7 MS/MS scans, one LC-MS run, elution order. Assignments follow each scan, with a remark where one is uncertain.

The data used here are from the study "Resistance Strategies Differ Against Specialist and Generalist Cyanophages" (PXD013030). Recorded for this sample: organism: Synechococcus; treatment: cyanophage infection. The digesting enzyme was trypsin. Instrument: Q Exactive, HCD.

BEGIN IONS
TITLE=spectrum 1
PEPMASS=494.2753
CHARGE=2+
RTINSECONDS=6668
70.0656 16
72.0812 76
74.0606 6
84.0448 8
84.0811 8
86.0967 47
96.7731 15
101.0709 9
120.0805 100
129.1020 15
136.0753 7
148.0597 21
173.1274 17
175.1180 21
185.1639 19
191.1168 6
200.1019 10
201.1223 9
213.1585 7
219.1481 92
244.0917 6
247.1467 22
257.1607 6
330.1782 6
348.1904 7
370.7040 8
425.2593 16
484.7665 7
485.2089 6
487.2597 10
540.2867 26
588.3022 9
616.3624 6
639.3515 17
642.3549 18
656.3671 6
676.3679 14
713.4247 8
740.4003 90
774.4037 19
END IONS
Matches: {"FVTVDLHR via the M+1 peak": 0.99}
PTMs: none; Cleavages seen: 5 of 7
Assignments: 72.0812: immonium V | 74.0606: immonium T | 86.0967: immonium L/I | 120.0805: immonium F | 173.1274: internal VT-CO | 175.1180: y(1) | 201.1223: internal VT | 219.1481: a(2) | 330.1782: b(3)-H2O | 348.1904: b(3) | 370.7040: y(6)++ | 425.2593: y(3) | 484.7665: p-H2O++ | 540.2867: y(4) | 639.3515: y(5) | 740.4003: y(6)

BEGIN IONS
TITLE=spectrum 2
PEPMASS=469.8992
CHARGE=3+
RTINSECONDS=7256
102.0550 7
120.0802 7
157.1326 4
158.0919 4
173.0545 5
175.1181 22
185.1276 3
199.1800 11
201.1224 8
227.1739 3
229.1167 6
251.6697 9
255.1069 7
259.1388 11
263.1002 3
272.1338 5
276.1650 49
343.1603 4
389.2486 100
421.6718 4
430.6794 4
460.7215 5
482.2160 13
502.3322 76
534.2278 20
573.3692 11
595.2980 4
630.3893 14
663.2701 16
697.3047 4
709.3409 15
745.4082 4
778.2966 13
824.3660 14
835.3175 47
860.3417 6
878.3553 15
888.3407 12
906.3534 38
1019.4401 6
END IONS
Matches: unknown

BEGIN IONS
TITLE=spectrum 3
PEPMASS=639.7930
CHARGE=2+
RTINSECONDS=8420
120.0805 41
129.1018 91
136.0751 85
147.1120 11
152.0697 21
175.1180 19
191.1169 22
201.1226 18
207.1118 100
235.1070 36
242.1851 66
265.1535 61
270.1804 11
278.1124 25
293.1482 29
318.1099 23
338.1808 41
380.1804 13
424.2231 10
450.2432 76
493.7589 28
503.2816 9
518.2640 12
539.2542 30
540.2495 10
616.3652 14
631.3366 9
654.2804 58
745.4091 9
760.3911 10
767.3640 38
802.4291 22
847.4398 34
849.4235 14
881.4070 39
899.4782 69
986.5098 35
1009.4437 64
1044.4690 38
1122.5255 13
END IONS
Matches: {"SFYNLN[Deamidated]SNYR": 0.80, "SFYNLNSN[Deamidated]YR": 0.15}
Assignments (top candidate): 120.0805: immonium F | 136.0751: immonium Y | 175.1180: y(1) | 207.1118: a(2) | 235.1070: b(2) | 338.1808: y(2) | 539.2542: y(4) | 654.2804: y(5) | 767.3640: y(6) | 881.4070: y(7) | 1044.4690: y(8)

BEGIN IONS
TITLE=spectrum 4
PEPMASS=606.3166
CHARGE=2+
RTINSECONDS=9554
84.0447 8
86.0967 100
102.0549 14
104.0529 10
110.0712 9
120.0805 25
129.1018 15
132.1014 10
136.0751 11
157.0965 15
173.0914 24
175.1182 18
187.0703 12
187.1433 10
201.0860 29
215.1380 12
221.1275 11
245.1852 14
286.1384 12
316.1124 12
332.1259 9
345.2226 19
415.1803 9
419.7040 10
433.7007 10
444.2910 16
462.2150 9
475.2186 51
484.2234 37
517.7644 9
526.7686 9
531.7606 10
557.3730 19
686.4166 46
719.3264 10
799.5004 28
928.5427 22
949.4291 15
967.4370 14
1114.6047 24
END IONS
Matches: {"AEMLHHFTIL": 0.99}
PTMs: none; Cleavages seen: 6 of 9
Assignments: 84.0447: immonium E-H2O | 86.0967: immonium L/I | 102.0549: immonium E | 104.0529: immonium M | 110.0712: immonium H | 120.0805: immonium F | 132.1014: y(1) | 173.0914: a(2) | 187.1433: internal TI-CO | 201.0860: b(2) | 215.1380: internal TI | 245.1852: y(2) | 332.1259: b(3) | 433.7007: b(7)++ | 475.2186: b(8)-H2O++ | 484.2234: b(8)++ | 531.7606: b(9)-H2O++ | 719.3264: b(6) | 949.4291: b(8)-H2O | 967.4370: b(8)

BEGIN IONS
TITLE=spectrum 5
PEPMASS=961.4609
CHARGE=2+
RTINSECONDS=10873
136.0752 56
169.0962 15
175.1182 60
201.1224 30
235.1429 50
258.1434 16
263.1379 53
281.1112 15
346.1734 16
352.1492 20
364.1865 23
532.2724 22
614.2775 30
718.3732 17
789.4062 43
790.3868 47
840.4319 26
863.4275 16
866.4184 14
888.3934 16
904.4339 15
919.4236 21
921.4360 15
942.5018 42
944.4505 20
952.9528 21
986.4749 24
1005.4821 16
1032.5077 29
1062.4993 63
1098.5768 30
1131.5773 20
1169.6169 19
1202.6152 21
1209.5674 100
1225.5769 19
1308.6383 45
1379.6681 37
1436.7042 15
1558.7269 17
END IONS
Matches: no confident match

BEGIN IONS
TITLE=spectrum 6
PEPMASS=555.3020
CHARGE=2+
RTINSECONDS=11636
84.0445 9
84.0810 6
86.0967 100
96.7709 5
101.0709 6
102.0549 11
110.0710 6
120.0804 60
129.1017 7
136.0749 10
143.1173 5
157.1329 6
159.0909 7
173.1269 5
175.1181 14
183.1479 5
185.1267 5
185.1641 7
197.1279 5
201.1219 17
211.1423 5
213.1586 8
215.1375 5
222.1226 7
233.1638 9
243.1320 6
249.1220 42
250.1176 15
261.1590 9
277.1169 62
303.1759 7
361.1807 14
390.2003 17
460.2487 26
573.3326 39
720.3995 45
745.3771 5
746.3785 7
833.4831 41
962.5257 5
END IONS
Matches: {"FELFIVGRE": 0.99}
PTMs: none; Cleavages seen: 6 of 8
Assignments: 84.0445: immonium E-H2O | 86.0967: immonium L/I | 102.0549: immonium E | 120.0804: immonium F | 185.1641: internal IV-CO | 213.1586: internal IV | 215.1375: internal EL-CO | 233.1638: internal LF-CO | 243.1320: internal EL | 249.1220: a(2) | 261.1590: internal LF | 277.1169: b(2) | 361.1807: y(3) | 390.2003: b(3) | 460.2487: y(4) | 573.3326: y(5) | 720.3995: y(6) | 833.4831: y(7) | 962.5257: y(8)

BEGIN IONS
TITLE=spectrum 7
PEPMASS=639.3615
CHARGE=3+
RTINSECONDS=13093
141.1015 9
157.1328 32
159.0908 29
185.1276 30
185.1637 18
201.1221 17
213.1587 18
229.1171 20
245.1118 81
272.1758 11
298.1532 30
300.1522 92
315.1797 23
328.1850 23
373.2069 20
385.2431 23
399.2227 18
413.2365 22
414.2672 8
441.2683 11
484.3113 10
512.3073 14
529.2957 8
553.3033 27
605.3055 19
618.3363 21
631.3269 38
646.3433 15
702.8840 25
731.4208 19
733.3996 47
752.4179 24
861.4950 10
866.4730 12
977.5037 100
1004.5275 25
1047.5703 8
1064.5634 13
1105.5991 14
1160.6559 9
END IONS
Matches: {"LADLVLWKPGFFGVKPE": 0.99}
PTMs: none; Cleavages seen: 10 of 16
Assignments: 157.1328: a(2) | 159.0908: immonium W | 185.1276: b(2) | 185.1637: internal LV-CO | 201.1221: internal DL-CO | 213.1587: internal LV | 229.1171: internal DL | 245.1118: y(2) | 300.1522: b(3) | 315.1797: internal WK | 328.1850: internal DLV | 373.2069: y(3) | 385.2431: a(4) | 399.2227: internal ADLV | 413.2365: b(4) | 441.2683: internal DLVL | 484.3113: a(5) | 512.3073: b(5) | 529.2957: y(5) | 553.3033: y(10)++ | 605.3055: internal PGFFGV | 646.3433: y(11)++ | 702.8840: y(12)++ | 752.4179: y(13)++ | 866.4730: y(15)++ | 977.5037: y(9) | 1105.5991: y(10)